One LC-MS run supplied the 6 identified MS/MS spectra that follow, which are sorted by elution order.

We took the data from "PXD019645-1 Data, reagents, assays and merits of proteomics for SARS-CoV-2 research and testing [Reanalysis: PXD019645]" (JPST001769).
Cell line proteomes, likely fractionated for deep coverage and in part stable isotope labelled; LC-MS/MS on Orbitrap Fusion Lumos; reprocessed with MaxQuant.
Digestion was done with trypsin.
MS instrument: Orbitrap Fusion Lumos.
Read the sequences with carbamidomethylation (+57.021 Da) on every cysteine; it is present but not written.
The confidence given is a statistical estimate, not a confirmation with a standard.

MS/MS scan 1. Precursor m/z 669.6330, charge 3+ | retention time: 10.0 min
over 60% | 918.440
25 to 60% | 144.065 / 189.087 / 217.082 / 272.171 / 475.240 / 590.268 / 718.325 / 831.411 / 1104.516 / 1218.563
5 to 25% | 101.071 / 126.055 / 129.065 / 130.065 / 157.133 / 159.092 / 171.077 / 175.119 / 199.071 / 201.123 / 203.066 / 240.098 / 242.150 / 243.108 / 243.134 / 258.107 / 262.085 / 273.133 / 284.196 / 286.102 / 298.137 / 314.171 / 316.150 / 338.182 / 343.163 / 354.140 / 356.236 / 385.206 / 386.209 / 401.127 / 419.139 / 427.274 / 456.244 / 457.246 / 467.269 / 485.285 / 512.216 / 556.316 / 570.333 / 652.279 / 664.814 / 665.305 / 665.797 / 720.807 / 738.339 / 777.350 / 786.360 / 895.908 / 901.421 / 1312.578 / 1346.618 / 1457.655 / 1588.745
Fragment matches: imm. Q (101.071), imm. W (159.092), y1 (175.119), a2 (189.087), b2-H2O (199.071), int. SL (201.123), int. SD (203.066), b2 (217.082), int. EQ-H2O (240.098), int. LQ (242.150), int. QN (243.108), int. LE (243.134), int. EQ (258.107), b3-H2O (286.102), int. SDL-H2O (298.137), int. SDL (316.150), y2 (338.182), b4-H2O (401.127), b4 (419.139), y3 (475.240), y4 (590.268), y10-H2O(2+) (664.814), y10-NH3(2+) (665.305), y5 (718.325), y11(2+) (738.339), y12-NH3(2+) (786.360), y6 (831.411), y14(2+) (895.908), y7-NH3 (901.421), y7 (918.440), y8 (1104.516), y9 (1218.563), y10 (1346.618), y11-H2O (1457.655), y12 (1588.745)
Putative peptide: DTSDLEQNWSLQDHYR [0.99]
Modified residues: none
Molecular formula: C85H123N25O32
Theoretical neutral mass: 2005.8766 Da
Mass error: +0.3 ppm
Matched intensity: 68%
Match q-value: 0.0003
Order taken from the database: D1-T2, S3-D4

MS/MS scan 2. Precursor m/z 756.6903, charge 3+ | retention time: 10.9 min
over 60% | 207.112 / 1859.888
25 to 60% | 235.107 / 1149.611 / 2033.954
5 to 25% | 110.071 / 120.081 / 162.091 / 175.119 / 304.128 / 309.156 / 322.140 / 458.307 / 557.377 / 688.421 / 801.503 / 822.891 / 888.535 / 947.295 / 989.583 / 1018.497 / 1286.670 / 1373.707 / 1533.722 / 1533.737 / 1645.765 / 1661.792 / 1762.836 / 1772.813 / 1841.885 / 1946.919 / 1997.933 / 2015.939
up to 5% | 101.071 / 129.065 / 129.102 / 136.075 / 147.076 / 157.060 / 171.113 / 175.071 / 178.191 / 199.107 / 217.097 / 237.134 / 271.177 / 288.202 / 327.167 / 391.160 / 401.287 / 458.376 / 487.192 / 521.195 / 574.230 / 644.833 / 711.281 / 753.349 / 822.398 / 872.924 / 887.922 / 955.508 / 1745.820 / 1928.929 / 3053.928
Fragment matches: imm. Q (101.071), imm. H (110.071), imm. F (120.081), int. SS-CO (147.076), int. SS-H2O (157.060), int. GL (171.113), int. SS (175.071), y1 (175.119), int. PT (199.107), a2 (207.112), b2-H2O (217.097), b2 (235.107), y2-NH3 (271.177), y2 (288.202), b3-H2O (304.128), int. PTQ-H2O (309.156), b3 (322.140), int. PTQ (327.167), b4-H2O (391.160), y3 (401.287), y4 (458.307), y5 (557.377), int. PTQCS (574.230), y6 (688.421), y7 (801.503), y14-H2O(2+) (822.398), y14-NH3(2+) (822.891), y15-H2O(2+) (872.924), y8 (888.535), y9 (989.583), y10 (1149.611), y11 (1286.670), y12 (1373.707), y13 (1533.737), y14 (1661.792), y15-NH3 (1745.820), y15 (1762.836), y16-H2O (1841.885), y16 (1859.888), y17-H2O (1928.929), y17 (1946.919), y18-H2O (2015.939), y18 (2033.954)
Putative peptide: SFSSPTQCSHCTSLMVGLIR [0.99]
Modified residues: only the fixed ones
Molecular formula: C94H154N28O31S3
Theoretical neutral mass: 2267.0497 Da
Mass error: -0.3 ppm
Matched intensity: 86%
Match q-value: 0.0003
Order taken from the database: S1-F2

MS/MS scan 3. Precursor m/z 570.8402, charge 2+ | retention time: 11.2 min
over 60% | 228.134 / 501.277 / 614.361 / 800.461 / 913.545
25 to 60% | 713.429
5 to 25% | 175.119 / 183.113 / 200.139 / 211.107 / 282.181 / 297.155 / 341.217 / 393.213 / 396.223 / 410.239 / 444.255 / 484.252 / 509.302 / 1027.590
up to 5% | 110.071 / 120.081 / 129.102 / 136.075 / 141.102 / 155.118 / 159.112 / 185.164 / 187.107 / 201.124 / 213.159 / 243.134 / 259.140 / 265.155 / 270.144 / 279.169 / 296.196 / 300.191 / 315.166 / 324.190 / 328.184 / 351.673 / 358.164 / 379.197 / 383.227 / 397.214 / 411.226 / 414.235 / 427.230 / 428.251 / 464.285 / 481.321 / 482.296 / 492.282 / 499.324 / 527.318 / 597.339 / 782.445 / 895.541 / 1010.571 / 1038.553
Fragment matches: int. SV-CO (159.112), y1 (175.119), int. LS-H2O (183.113), int. VL-CO (185.164), int. SV (187.107), a2 (200.139), int. LS (201.124), b2-NH3 (211.107), int. VL (213.159), b2 (228.134), y2-NH3 (259.140), int. PAT (270.144), int. LSV-H2O (282.181), int. NLS-H2O (297.155), int. LSV (300.191), int. NLS (315.166), b3-NH3 (324.190), b3 (341.217), b4-H2O (410.239), b4-NH3 (411.226), int. NLSV (414.235), y4-NH3 (427.230), b4 (428.251), y4 (444.255), y5-NH3 (484.252), a5 (499.324), y5 (501.277), b5-H2O (509.302), b5 (527.318), y6-NH3 (597.339), y6 (614.361), y7 (713.429), y8-H2O (782.445), y8 (800.461), y9-H2O (895.541), y9 (913.545), y10 (1027.590)
Putative peptide: INLSVLGPATR [0.99]
Modified residues: none
Molecular formula: C50H89N15O15
Theoretical neutral mass: 1139.6663 Da
Mass error: -0.4 ppm
Matched intensity: 90%
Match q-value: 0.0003
Order taken from the database: P8-T10

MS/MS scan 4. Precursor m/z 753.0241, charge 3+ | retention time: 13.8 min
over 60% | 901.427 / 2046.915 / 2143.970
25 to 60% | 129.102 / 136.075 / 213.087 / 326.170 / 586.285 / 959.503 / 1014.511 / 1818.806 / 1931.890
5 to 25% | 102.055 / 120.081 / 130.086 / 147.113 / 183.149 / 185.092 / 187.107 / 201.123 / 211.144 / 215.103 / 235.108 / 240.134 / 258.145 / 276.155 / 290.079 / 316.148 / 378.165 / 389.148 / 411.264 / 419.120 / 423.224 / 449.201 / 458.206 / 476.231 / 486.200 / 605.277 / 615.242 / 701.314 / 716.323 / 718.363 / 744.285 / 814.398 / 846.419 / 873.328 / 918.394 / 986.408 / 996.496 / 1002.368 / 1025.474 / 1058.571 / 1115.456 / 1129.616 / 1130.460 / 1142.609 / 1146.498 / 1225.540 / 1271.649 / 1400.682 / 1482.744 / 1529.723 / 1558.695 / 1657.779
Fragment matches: imm. E (102.055), imm. F (120.081), y1-H2O (129.102), y1-NH3 (130.086), imm. Y (136.075), y1 (147.113), a2 (183.149), int. PD-CO (185.092), int. LS (201.123), b2 (211.144), int. PD (213.087), y2-H2O (258.145), y2 (276.155), int. CE (290.079), int. SLD (316.148), b3 (326.170), int. DLC (389.148), int. CEE (419.120), y3 (423.224), int. PDLC (486.200), y4 (586.285), int. PDLCE (615.242), y5 (701.314), int. PDLCEE (744.285), y6 (814.398), y7 (901.427), b8 (986.408), y8-H2O (996.496), y8 (1014.511), b9 (1115.456), y9 (1142.609), b10-H2O (1225.540), y10 (1271.649), y11 (1400.682), y12 (1529.723), y14 (1818.806), y15 (1931.890), y16 (2046.915), y17 (2143.970)
Putative peptide: LPDLCEEEEKLSLDYFEK [0.99]
Modified residues: only the fixed ones
Molecular formula: C100H153N21O36S
Theoretical neutral mass: 2256.0508 Da
Mass error: -0.1 ppm
Matched intensity: 78%
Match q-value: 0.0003
Order taken from the database: C5-E6

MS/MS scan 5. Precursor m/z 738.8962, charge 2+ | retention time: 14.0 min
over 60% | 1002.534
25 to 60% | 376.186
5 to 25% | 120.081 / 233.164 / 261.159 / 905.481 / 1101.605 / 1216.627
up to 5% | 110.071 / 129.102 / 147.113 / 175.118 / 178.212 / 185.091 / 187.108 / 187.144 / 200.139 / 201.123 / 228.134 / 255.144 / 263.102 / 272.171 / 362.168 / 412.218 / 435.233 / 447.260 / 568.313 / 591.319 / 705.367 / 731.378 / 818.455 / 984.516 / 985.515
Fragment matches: imm. F (120.081), y1 (175.118), int. PS (185.091), int. LN-CO (200.139), int. SL (201.123), int. LN (228.134), a2 (233.164), y2-NH3 (255.144), b2 (261.159), int. FD (263.102), y2 (272.171), int. FDV (362.168), b3 (376.186), int. PSLN (412.218), y3 (435.233), y5 (591.319), y6 (705.367), y7 (818.455), y8 (905.481), y9-H2O (984.516), y9-NH3 (985.515), y9 (1002.534), y10 (1101.605), y11 (1216.627)
Putative peptide: LFDVPSLNGVYPR [0.99]
Modified residues: none
Molecular formula: C69H105N17O19
Theoretical neutral mass: 1475.7773 Da
Mass error: +0.4 ppm
Matched intensity: 93%
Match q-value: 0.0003
Order taken from the database: L1-F2, G9-V10

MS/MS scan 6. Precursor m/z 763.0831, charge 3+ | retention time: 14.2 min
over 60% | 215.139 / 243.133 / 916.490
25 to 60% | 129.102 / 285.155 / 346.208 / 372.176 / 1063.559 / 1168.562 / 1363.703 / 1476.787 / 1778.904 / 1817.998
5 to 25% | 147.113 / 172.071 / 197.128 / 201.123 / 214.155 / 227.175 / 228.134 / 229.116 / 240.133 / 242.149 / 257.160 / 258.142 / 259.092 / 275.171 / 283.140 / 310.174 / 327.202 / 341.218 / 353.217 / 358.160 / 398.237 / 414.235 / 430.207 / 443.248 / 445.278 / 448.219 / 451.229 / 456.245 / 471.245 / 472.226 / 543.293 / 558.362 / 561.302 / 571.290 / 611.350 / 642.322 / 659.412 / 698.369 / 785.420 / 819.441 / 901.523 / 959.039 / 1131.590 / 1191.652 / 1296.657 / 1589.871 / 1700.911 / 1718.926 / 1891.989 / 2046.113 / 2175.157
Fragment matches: y1-H2O (129.102), y1 (147.113), int. EV-CO (201.123), int. QI-CO (214.155), a2 (215.139), int. IL (227.175), int. VQ (228.134), int. EV (229.116), int. QI (242.149), b2 (243.133), y2-H2O (257.160), y2-NH3 (258.142), int. EE (259.092), y2 (275.171), int. VVQ (327.202), int. VQI (341.218), y3 (346.208), int. EEV (358.160), b3 (372.176), int. LGDK (414.235), a4 (443.248), y4 (445.278), int. GDKF (448.219), int. EVVQ (456.245), b4 (471.245), y5 (558.362), int. PCTLV (571.290), y6 (659.412), b6 (698.369), y7 (819.441), y8 (916.490), y9 (1063.559), y10 (1191.652), y12 (1363.703), y13 (1476.787), y14 (1589.871), y15-NH3 (1700.911)
Putative peptide: LEEVVQILGDKFPCTLVAQK [0.99]
Modified residues: only the fixed ones
Molecular formula: C103H171N25O31S
Theoretical neutral mass: 2286.2294 Da
Mass error: -0.8 ppm
Matched intensity: 65%
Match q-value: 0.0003
Order taken from the database: L1-E2, V5-Q6, G9-D10